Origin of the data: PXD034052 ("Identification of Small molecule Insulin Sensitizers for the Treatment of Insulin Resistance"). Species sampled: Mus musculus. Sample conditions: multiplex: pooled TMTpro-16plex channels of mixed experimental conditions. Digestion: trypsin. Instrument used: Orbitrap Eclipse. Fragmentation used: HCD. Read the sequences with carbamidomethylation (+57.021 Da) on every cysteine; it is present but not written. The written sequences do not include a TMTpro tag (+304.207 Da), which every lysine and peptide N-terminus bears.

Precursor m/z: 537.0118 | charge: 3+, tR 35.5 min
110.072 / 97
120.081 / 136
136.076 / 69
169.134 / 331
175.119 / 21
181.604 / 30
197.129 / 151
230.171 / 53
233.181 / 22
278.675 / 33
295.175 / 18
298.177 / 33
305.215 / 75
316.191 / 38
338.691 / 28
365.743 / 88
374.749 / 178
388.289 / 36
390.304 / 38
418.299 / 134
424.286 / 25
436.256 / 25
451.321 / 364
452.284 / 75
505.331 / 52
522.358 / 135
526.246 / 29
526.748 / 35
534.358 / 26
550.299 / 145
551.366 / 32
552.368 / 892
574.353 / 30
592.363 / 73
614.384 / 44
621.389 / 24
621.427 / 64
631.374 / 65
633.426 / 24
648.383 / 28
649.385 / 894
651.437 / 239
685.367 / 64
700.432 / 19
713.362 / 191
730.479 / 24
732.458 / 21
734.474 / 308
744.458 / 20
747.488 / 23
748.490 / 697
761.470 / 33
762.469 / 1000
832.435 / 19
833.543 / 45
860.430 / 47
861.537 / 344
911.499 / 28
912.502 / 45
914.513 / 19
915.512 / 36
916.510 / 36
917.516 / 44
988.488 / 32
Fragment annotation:
ion	m/z
y1 +K	451.321
y2 +T	552.368
y3 +V	651.437
y4 +P	748.490
y4^2	374.749
y5^2 +V	424.286
b1 +L	418.299
b2 +S	505.331
b3 +S	592.363
b4 +G	649.385
b5 +I	762.469
b6 +V	861.537
y2-18	534.358
y3-18	633.426
y4-18	730.479
y4-18^2	365.743
b3-18	574.353
b4-18	631.374
b5-18	744.458
a1	390.304
a4	621.389
a5	734.474
a6	833.543
internal VP-28	169.134
internal VP	197.129
internal PVT	298.177
intact tag	305.215
Shortlist:
* LSSGIVPVTK | 99%
Modified residues: only the fixed ones; Molecular formula: C61[13C]14H131N13[15N]4O20; Calculated mass: 1608.0107 Da; Backbone bonds with an ion: 9 of 9; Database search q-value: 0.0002; From protein: Phostensin (Ppp1r18, Q8BQ30); Location: 283-292; Taxon: Mus musculus; Precursor neutral mass: 1608.014 Da